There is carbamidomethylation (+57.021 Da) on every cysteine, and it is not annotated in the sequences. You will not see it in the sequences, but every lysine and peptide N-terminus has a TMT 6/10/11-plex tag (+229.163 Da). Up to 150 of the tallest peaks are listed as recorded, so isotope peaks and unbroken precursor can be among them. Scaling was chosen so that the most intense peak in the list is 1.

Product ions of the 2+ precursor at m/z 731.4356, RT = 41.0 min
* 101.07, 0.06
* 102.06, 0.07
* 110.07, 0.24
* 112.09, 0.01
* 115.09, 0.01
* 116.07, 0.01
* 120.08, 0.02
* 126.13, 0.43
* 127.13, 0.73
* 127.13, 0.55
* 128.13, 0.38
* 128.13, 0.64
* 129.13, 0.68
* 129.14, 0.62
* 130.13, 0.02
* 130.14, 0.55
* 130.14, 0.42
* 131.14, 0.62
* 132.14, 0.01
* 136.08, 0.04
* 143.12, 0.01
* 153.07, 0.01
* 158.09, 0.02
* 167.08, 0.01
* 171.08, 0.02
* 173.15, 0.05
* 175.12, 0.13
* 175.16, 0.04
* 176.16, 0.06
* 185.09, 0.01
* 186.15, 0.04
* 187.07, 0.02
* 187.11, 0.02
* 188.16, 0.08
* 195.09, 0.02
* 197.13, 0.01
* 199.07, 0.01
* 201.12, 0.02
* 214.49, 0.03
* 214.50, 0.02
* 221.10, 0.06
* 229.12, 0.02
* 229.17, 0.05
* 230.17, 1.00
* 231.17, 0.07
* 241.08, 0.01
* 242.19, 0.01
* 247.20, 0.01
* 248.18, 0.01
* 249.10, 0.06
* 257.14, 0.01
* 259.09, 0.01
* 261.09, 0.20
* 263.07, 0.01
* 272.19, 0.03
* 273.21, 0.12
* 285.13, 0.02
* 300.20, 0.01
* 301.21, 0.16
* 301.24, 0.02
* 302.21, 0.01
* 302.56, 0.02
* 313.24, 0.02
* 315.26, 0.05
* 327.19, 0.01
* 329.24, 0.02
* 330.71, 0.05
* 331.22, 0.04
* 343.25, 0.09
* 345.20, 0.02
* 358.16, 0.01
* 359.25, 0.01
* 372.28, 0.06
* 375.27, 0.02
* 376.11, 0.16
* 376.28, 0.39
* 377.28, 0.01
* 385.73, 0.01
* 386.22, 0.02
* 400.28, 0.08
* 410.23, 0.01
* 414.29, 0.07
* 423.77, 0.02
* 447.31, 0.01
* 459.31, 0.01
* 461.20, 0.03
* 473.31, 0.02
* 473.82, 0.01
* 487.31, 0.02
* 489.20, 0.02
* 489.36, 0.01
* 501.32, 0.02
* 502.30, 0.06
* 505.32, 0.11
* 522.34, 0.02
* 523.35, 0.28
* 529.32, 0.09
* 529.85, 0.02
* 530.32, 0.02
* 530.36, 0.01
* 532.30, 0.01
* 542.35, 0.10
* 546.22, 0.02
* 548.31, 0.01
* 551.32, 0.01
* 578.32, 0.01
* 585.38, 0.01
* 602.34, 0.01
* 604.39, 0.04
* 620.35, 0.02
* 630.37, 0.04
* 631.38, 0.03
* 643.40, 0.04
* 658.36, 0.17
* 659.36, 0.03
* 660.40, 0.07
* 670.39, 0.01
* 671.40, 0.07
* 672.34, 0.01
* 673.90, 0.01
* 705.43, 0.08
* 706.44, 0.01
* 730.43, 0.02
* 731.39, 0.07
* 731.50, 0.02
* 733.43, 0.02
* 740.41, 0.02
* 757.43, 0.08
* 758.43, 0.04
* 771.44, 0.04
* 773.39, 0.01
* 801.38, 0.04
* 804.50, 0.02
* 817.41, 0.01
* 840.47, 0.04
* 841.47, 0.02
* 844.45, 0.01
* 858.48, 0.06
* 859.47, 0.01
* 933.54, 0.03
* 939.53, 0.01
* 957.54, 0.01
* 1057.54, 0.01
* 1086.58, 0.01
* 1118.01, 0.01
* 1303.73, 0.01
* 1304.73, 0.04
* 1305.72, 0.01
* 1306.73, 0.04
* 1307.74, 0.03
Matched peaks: 376.28 [y1], 505.32 [y2], 604.39 [y3], 705.43 [y4], 804.50 [y5], 933.54 [y6], 301.21 [b1], 400.28 [b2], 529.32 [b3], 658.36 [b4], 757.43 [b5], 858.48 [b6], 957.54 [b7], 1086.58 [b8], 359.25 [y1-NH3], 487.31 [y2-H2O], 840.47 [b6-H2O], 939.53 [b7-H2O], 273.21 [a1], 372.28 [a2], 501.32 [a3], 630.37 [a4], 358.16 [int. VEE], 102.06 [imm. E], 230.17 [cleaved tag], 126.13 [reporter], 127.13 [reporter], 127.13 [reporter], 128.13 [reporter], 128.13 [reporter], 129.13 [reporter], 129.14 [reporter], 130.13 [reporter], 130.14 [reporter], 130.14 [reporter], 131.14 [reporter], 132.14 [reporter iso1], 231.17 [cleaved tag iso1], 302.21 [b1 iso1], 377.28 [y1 iso1], 530.32 [b3 iso1], 659.36 [b4 iso1], 706.44 [y4 iso1], 758.43 [b5 iso1], 841.47 [b6-H2O iso1], 859.47 [b6 iso1]
ID: AVEEVTVEK, probability 99%
Formula: C59[13C]8H114N12[15N]2O21
Calculated mass: 1460.8492 Da
Error: +5.1 ppm
Intensity explained: 71%
Bond coverage: 8 of 8
Organism: Mus musculus
Observed mass: 1460.857 Da

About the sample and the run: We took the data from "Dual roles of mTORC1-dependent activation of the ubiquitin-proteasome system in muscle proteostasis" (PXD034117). The sample is from Mus musculus. Sample conditions: material: skeletal muscle. Protease used: trypsin. Run on Q Exactive HF.